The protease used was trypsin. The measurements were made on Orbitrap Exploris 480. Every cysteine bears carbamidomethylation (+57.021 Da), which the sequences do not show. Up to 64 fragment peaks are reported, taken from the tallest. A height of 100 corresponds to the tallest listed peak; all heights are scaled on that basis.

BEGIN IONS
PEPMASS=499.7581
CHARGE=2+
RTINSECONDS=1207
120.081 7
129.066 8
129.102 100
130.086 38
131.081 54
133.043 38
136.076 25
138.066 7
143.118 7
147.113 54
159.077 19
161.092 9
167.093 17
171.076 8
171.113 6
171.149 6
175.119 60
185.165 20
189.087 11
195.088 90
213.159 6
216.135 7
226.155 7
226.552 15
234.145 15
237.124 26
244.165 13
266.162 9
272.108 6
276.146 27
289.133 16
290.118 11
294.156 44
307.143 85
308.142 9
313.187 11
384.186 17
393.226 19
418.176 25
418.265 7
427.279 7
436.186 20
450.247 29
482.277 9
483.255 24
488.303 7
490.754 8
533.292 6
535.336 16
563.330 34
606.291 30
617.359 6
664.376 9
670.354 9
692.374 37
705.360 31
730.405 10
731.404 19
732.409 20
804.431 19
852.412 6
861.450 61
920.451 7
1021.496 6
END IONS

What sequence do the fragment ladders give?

The precursor is at m/z 499.7581, its charge is 2+, and its neutral mass is 997.502 Da.

Start at 19.018 (water plus a proton) and follow the y series from the C-terminus:
y1 147.113: +128.095 = K
y2 307.143: +160.030 = C(+57.02)
y3 436.186: +129.043 = E
y5 606.291: +170.105 = a gap that fits A + V, or G + L/I (order open)
y6 705.360: +99.069 = V
y7 804.431: +99.071 = V
y8 861.450: +57.019 = G
Last y ion to MH+: 137.06 = H

b ladder, starting at 1.007 for a proton, read from the N-terminus:
b2 195.088: +194.081 = a gap that fits G + H (order open)
b3 294.156: +99.068 = V
b4 393.226: +99.070 = V
b5 450.247: +57.021 = G
b6 563.330: +113.083 = L/I
b7 692.374: +129.044 = E
b8 852.412: +160.038 = C(+57.02)
Gap between the last b ion and the whole peptide (MH+, less water): 128.09 = K

The spectrum matches HGVVGIECK, whose calculated mass is 997.502 Da. Caveat: nothing in these steps tells L from I.

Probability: 0.99
Fragment annotation: 147.113 y1+ | 307.143 y2+ | 436.186 y3+ | 606.291 y5+ | 705.360 y6+ | 804.431 y7+ | 861.450 y8+ | 195.088 b2+ | 294.156 b3+ | 393.226 b4+ | 450.247 b5+ | 563.330 b6+ | 692.374 b7+ | 852.412 b8+ | 129.102 y1-H2O+ | 130.086 y1-NH3+ | 289.133 y2-H2O+ | 290.118 y2-NH3+ | 418.176 y3-H2O+ | 276.146 b3-H2O+ | 167.093 a2+ | 266.162 a3+ | 535.336 a6+ | 664.376 a7+ | 490.754 parent-H2O++ | 143.118 int GI-CO | 171.113 int GI | 313.187 int GVVG | 133.043 immonium C(cam)